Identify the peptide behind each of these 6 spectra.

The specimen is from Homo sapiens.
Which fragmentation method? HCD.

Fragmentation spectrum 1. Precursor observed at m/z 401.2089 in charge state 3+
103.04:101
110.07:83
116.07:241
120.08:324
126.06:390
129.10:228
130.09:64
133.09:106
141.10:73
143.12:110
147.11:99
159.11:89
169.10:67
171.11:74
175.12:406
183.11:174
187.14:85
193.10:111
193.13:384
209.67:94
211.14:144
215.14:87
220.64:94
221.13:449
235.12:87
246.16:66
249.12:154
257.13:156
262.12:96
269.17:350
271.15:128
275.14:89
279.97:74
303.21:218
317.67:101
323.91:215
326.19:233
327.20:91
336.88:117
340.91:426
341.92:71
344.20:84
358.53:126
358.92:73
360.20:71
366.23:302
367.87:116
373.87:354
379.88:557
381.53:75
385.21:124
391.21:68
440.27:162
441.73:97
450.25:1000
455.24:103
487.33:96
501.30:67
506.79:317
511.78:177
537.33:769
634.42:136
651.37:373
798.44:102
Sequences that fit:
  [+42.0106]-M[+15.9949]LTFNPHKR	firm
Modified residues: acetylation on the N-terminus and oxidation on M1 | Share of listed intensity explained: 43%
Interpreted peaks:
110.07,Imm-H
120.08,Imm-F
175.12,y1
220.64,y3^2
269.17,y4^2
275.14,a2
303.21,y2
326.19,y5^2
379.88,prec-64^3
391.21,y6-17^2
440.27,y3
441.73,y7-17^2
450.25,y7^2
506.79,y8^2
537.33,y4
651.37,y5
798.44,y6

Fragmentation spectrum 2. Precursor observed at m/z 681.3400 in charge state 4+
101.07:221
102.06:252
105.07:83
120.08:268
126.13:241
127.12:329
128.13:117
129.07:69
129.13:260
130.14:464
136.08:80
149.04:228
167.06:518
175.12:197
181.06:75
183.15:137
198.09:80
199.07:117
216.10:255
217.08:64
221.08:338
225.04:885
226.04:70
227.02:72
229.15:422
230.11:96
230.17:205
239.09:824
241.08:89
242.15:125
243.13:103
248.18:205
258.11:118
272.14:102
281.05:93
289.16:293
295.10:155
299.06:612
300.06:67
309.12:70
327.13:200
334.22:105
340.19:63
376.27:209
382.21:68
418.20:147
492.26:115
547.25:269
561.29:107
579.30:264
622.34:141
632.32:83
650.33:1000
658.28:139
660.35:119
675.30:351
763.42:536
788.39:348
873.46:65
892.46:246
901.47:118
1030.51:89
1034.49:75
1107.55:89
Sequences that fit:
  TKDFSALESQLQDTQELLQEENR	good
Modified residues: none | Share of listed intensity explained: 20% | Protein: Myosin-9 (MYH9, P35579) | Residues: 1300-1322
Interpreted peaks:
101.07,Imm-Q
102.06,Imm-E
120.08,Imm-F
175.12,y1
272.14,y2-17
289.16,y2
418.20,y3
547.25,y4
658.28,y5-17
675.30,y5
788.39,y6
901.47,y7
1030.51,y8

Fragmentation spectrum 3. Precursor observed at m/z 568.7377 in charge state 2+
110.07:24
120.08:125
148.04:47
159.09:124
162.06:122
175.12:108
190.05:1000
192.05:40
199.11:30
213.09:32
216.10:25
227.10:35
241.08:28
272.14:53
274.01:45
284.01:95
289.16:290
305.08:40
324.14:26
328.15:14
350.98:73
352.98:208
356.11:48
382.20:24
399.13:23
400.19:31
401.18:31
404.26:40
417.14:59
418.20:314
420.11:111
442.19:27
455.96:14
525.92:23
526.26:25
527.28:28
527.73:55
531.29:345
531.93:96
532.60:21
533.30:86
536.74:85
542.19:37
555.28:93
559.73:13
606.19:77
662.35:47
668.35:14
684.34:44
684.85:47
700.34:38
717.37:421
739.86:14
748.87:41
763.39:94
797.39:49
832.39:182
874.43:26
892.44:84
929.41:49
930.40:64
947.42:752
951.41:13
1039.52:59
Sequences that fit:
  [+42.0106]-M[+15.9949]DDWLENR	firm
Modified residues: acetylation on the N-terminus and oxidation on M1 | Share of listed intensity explained: 69% | Protein: DnaJ homolog subfamily C member 1 (DNAJC1, Q96KC8) | Residues: 312-319
Interpreted peaks:
159.09,Imm-W
162.06,a1
175.12,y1
190.05,b1
241.08,b2-64
272.14,y2-17
289.16,y2
305.08,b2
356.11,b3-64
400.19,y3-18
401.18,y3-17
417.14,internal DDW
418.20,y3
420.11,b3
531.29,y4
536.74,prec-64^2
542.19,b4-64
559.73,prec-18^2
606.19,b4
700.34,y5-17
717.37,y5
832.39,y6
929.41,y7-18
947.42,y7

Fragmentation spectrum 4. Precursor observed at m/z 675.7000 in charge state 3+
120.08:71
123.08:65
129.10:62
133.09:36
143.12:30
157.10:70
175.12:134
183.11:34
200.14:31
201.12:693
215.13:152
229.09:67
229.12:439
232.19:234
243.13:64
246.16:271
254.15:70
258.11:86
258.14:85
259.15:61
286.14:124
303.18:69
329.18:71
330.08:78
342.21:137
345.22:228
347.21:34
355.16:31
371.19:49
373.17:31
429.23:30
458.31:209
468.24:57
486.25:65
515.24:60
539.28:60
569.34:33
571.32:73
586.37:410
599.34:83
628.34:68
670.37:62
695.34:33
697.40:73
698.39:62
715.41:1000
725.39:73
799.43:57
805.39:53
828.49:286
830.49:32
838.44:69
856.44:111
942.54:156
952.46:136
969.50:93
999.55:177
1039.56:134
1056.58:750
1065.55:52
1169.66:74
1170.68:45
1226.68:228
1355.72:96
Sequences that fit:
  DLLSGLAEGLGGNIEQLVAR	firm
Modified residues: none | Share of listed intensity explained: 76% | Protein: Transportin-1 (TNPO1, Q92973) | Residues: 654-673
Interpreted peaks:
175.12,y1
201.12,a2
229.09,internal GGN
229.12,b2
243.13,internal IE
246.16,y2
258.11,internal EQ
258.14,internal LSG
329.18,internal SGLA
342.21,b3
345.22,y3
371.19,internal IEQ
429.23,b4
458.31,y4
468.24,b5-18
486.25,b5
569.34,y5-17
586.37,y5
599.34,b6
670.37,b7
697.40,y6-18
698.39,y6-17
715.41,y6
799.43,b8
828.49,y7
856.44,b9
942.54,y8
999.55,y9
1039.56,y10-17
1056.58,y10
1065.55,b12-18
1169.66,y11
1226.68,y12
1355.72,y13

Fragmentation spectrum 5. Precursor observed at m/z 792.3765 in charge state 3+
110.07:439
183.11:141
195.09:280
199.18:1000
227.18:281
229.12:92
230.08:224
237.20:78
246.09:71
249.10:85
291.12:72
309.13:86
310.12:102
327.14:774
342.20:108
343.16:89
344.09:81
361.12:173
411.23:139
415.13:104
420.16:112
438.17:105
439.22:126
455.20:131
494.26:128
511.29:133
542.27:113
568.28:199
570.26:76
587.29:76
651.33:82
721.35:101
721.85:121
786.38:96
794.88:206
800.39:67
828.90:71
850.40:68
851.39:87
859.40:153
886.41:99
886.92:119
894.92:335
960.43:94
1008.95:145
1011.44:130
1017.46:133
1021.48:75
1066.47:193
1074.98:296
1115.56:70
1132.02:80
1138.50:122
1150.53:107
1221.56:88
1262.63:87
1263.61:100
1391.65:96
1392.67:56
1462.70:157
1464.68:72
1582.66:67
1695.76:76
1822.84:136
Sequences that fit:
  LLDNMAEFFRPTEQDLQHGN	firm
Modified residues: none | Share of listed intensity explained: 69% | Protein: Peroxisomal biogenesis factor 3 (PEX3, P56589) | Residues: 291-310
Interpreted peaks:
110.07,Imm-H
195.09,internal HG
199.18,a2
227.18,b2
229.12,internal LD
230.08,internal DN
246.09,internal NM
309.13,y3-18
310.12,y3-17
327.14,y3
342.20,b3
343.16,internal LDN
361.12,internal DNM
438.17,y4-17
439.22,b4-17
455.20,y4
568.28,y5
570.26,b5-17
587.29,b5
721.35,y12^2
721.85,y12^2 iso1
786.38,prec-18^3
794.88,y13^2
850.40,y14-18^2
859.40,y14^2
886.41,y15-17^2
894.92,y15^2
960.43,y16^2
1008.95,y17-17^2
1017.46,y17^2
1066.47,y18-17^2
1074.98,y18^2
1138.50,y10

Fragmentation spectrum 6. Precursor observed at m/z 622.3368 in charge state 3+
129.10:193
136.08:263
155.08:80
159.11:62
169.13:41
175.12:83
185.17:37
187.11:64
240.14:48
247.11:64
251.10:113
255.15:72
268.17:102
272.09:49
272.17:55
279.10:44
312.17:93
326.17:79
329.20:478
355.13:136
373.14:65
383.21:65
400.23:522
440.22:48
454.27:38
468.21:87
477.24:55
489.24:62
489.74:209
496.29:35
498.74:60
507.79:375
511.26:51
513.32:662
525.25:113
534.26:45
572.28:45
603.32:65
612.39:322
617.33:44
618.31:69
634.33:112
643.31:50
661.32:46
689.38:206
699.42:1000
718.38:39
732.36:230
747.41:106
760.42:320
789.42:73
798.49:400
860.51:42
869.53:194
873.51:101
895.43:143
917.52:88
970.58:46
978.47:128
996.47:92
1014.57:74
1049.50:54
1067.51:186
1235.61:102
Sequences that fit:
  DYKPVEYTAVSVLAGPR	firm
Modified residues: none | Share of listed intensity explained: 71% | Protein: ADP-ribose pyrophosphatase, mitochondrial (NUDT9, Q9BW91) | Residues: 93-109
Interpreted peaks:
136.08,Imm-Y
155.08,internal GP
159.11,internal VS-28
175.12,y1
187.11,internal VS
251.10,a2
255.15,y2-17
272.17,y2
279.10,b2
312.17,y3-17
326.17,internal PVE
329.20,y3
383.21,y4-17
400.23,y4
454.27,internal KPVE
489.24,internal PVEY
489.74,b8-18^2
496.29,y5-17
498.74,b8^2
513.32,y5
525.25,b9-18^2
534.26,b9^2
603.32,b5
612.39,y6
618.31,b11-18^2
661.32,internal PVEYTA
699.42,y7
732.36,b6
798.49,y8
869.53,y9
895.43,b7
970.58,y10
978.47,b8-18
996.47,b8
1049.50,b9-18
1067.51,b9
1235.61,b11-18